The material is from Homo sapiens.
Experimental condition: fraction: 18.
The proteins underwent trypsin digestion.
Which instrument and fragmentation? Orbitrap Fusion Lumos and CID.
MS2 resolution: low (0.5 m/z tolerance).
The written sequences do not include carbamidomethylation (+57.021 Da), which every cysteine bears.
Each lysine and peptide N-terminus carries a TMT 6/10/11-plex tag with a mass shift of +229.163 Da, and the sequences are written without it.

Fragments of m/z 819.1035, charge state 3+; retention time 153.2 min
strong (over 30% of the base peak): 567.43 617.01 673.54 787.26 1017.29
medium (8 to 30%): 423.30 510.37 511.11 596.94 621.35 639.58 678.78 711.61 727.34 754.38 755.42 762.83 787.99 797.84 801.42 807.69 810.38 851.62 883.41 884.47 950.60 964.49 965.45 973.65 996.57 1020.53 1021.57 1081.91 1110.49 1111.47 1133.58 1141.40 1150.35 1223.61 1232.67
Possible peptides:
1. IYLTADNLVLNLQ(+0.98)DESFTR	0.98
PTMs: deamidation on Q13
Calculated monoisotopic mass: 2454.2845 Da
Precursor error: +1.7 ppm
Matched intensity: 75%
Bond coverage: 10 of 18
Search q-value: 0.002
Peak identities:
787.26	b12++
617.01	b9++
673.54	b10++
567.43	b8++
1017.29	b16++
883.41	y7
1110.49	y9
1020.53	b7
754.38	y6
510.37	y4
1133.58	b8
1111.47	y9 13C
851.62	b13++
973.65	b15++
1141.40	b18++
884.47	y7 13C
1223.61	y10
423.30	y3
755.42	y6 13C
996.57	y8
1232.67	b9
1021.57	b7 13C
964.49	b15-H2O++
621.35	y5-H2O